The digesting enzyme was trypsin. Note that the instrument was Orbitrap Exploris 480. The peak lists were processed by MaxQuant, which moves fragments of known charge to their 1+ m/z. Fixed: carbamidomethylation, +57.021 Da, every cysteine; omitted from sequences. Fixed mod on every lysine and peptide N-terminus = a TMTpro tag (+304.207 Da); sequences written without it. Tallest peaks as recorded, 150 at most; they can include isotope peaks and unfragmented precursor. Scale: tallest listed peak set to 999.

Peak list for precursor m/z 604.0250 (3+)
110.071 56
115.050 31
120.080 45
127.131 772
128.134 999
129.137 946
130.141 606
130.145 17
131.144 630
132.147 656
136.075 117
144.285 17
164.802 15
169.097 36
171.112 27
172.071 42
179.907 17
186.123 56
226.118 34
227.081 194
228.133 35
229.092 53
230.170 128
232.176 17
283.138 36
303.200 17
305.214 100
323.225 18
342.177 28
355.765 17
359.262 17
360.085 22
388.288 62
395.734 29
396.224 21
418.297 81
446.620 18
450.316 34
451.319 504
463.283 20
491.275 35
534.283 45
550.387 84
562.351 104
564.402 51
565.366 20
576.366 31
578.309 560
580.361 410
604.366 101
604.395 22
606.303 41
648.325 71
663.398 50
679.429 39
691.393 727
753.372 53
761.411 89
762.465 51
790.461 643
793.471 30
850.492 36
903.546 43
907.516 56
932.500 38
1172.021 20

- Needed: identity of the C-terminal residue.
  Lysine [K].

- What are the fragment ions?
  - 451.319: y1 +K
- 580.361: y2 +E
- 679.429: y3 +V
- 793.471: y4 +N
- 850.492: y5 +G
- 907.516: y6 +G
- 463.283: b2 +GT
- 578.309: b3 +D
- 691.393: b4 +I
- 790.461: b5 +V
- 903.546: b6 +L
- 562.351: y2-H2O
- 663.398: a4
- 762.465: a5
- 115.050: GG internal
- 171.112: LG internal
- 172.071: GN internal
- 228.133: LGG internal
- 229.092: GGN internal
- 342.177: LGGN internal
- 305.214: whole tag
- 127.131: reporter
- 128.134: reporter
- 129.137: reporter
- 130.141: reporter
- 130.145: reporter
- 131.144: reporter
- 132.147: reporter

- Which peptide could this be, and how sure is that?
  1. GTDIVLGGNVEK, 99%

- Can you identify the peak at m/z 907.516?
  The signal at m/z 907.516 is annotated y6: the last 6 residues (GGNVEK), charge 1+.

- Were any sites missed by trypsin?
  No, none.

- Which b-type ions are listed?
  b2, b3, b4, b5 and b6.